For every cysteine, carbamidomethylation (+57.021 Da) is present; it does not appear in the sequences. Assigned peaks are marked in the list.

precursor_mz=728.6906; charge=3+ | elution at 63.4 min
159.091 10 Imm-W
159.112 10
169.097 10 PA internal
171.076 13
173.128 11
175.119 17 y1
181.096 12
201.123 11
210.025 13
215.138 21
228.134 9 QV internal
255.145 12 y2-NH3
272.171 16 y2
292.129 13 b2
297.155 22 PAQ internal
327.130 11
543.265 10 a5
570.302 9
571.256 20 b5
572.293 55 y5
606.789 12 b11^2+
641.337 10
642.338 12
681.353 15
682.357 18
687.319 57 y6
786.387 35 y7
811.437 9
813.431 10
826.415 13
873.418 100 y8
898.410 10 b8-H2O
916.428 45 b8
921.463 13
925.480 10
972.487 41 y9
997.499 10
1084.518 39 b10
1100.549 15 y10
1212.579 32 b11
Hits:
#1 YQAAHPTFPAQVSVDGGWPR: high
Theoretical neutral mass: 2183.0548 Da; Error: -2.2 ppm

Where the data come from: The sample derives from Homo sapiens. The sample: material: lung tissue; clinical group: adjacent non-malignant lung tissue; method: nanoLC-MS/MS, Q Exactive Plus, data-dependent, label-free. The experiment used HCD for fragmentation.